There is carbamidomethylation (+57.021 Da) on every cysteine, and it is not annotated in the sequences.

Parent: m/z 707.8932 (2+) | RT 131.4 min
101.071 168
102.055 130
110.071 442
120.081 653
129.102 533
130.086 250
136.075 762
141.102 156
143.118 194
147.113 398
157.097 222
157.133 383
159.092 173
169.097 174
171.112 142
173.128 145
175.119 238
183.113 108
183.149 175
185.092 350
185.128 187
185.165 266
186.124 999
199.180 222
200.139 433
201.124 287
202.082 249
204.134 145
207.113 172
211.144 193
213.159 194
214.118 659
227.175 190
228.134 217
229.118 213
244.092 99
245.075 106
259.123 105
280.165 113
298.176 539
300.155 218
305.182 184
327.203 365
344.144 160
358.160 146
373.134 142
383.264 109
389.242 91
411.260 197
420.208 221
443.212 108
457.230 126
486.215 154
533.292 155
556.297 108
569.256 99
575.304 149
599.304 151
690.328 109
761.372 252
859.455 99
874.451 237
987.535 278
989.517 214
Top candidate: NVLVVEDIIDTGK [secure]
Chemical formula: C62H107N15O22
Precursor mass error: +0.2 ppm
Intensity explained: 31%
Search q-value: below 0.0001
Measured neutral mass: 1413.772 Da
Order taken from the database: N1-V2, V5-I8
Labelled peaks: 186.124 = a2+, 214.118 = b2+, 129.102 = y1-H2O+, 147.113 = y1+, 327.203 = b3+, 130.086 = y1-NH3+, 420.208 = y4+, 989.517 = y9+, 305.182 = y3+, 344.144 = VED internal, 533.292 = y5+, 358.160 = EDI internal, 204.134 = y2+, 102.055 = imm E, 457.230 = VEDI internal, 443.212 = VVED internal

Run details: Taxon: Schistosoma mansoni. Sample details: material: male head; time: adult, 45 days after mouse infection; sex: male. Proteins were subjected to digestion with trypsin.